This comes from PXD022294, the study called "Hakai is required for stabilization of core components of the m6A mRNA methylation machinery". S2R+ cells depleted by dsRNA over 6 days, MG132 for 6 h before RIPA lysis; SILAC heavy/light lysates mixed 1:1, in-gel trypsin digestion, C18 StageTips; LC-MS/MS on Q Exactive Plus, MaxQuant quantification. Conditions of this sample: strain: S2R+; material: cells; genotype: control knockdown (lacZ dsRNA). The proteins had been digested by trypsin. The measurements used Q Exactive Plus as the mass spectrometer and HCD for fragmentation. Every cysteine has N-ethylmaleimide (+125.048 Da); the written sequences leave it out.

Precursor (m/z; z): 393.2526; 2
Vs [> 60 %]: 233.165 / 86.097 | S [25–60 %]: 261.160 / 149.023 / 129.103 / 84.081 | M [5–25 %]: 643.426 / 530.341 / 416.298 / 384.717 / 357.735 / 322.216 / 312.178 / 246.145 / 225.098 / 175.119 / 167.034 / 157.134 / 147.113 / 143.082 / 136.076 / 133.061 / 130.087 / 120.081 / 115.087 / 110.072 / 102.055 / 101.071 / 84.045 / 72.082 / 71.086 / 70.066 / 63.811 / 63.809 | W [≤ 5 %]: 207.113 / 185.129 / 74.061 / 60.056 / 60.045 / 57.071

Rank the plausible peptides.
AAINLRK (prob. 99%)

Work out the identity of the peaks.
{"K-NH3 immonium": 84.081, "L/I immonium": 86.097, "a2": 115.087, "y1-H2O": 129.103, "y1-NH3": 130.087, "b2": 143.082, "y1": 147.113, "y5 2+": 322.216, "y6 2+": 357.735, "y3": 416.298, "y4": 530.341, "y5": 643.426}

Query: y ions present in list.
y1, y3, y4, y5 and y6.

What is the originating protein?
BBSome complex member BBS4 homolog (BBS4, A1Z8E9), residues 342 to 348 (other genes whose proteins hold it: 1).